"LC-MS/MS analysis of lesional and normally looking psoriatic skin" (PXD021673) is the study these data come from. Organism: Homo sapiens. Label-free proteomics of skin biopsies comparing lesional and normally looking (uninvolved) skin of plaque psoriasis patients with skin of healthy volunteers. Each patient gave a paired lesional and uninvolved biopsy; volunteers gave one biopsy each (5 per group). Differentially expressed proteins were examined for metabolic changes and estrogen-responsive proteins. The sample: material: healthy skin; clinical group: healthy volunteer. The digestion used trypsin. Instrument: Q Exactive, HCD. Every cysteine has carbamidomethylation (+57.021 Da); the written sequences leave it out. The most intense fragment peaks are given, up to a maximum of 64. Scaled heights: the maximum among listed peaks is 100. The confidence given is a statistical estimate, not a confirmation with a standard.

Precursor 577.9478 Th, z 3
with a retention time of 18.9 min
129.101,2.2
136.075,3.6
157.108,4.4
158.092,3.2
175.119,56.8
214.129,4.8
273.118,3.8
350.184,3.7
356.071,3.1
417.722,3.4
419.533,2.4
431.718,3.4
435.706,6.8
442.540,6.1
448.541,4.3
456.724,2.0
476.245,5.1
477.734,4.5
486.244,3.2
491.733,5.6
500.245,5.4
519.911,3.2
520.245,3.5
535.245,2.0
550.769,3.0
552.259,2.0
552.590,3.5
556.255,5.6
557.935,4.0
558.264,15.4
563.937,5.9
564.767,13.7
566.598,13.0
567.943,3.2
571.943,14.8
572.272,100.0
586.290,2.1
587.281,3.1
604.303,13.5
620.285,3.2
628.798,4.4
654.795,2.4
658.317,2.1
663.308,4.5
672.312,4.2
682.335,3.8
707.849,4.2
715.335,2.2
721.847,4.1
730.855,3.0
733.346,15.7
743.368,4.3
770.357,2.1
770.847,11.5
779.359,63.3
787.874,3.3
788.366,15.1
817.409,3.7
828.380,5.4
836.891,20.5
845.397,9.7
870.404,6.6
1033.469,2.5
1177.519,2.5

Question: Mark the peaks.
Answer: parent-NH3+++ = 572.272, b14++ = 779.359, y1 = 175.119, y6 = 733.346, y14++ = 788.366, parent-H2O+++ = 571.943, b10++ = 564.767, y5 = 604.303, b14-NH3++ = 770.847, b8-NH3 = 845.397, y7++ = 435.706, y7 = 870.404, b10-NH3++ = 556.255, b9-NH3++ = 491.733, b9++ = 500.245, y4 = 476.245, b2 = 214.129, b12-H2O++ = 663.308, y1-H2O = 157.108, b11++ = 628.798, b12++ = 672.312, b13++ = 721.847, y2-NH3 = 273.118, b7-NH3 = 682.335, b7++ = 350.184, immonium Y = 136.075, b8++ = 431.718, y1-NH3 = 158.092, b11-NH3++ = 620.285, y5-NH3 = 587.281, y10 = 1177.519, y8 = 1033.469, y6-H2O = 715.335, y5-H2O = 586.290, b14-H2O++ = 770.357

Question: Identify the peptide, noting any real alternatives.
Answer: RGGRQGSYHEQSVDR
Probability: 99%

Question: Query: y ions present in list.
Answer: y1, y4, y5, y6, y7, y8, y10 and y14.

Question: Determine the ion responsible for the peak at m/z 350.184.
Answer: What appears at m/z 350.184 is b7++, namely the first 7 residues (RGGRQGS), charge 2+.

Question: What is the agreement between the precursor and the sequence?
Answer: Compared with the calculated m/z (577.9472), the error amounts to +1.1 ppm.

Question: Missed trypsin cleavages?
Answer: After R1 and R4; 2 in total.